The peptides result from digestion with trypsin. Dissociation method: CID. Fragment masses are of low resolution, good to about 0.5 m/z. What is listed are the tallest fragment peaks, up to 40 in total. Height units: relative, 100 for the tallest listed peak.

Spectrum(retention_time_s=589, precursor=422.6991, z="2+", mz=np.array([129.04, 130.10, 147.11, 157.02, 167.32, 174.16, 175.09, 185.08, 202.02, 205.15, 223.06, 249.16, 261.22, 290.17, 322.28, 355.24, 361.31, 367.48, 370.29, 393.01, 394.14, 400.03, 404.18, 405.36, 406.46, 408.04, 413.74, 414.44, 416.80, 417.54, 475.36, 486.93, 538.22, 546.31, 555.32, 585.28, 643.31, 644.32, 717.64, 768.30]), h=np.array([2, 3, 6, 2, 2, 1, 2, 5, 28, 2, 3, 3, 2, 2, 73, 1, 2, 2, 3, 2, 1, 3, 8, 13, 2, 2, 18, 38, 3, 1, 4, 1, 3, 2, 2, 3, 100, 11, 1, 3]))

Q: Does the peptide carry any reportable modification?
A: None to report.

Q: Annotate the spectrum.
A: y3 (361.31) | y4 (475.36) | y6 (643.31) | y6++ (322.28) | b2 (202.02) | b4 (370.29) | b6 (555.32) | b2-NH3 (185.08) | b6-NH3 (538.22) | parent-H2O++ (413.74) | y6 isotope (644.32)

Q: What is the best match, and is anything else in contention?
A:
1) SNPANADR (99%)

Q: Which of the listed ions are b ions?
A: b2, b4 and b6.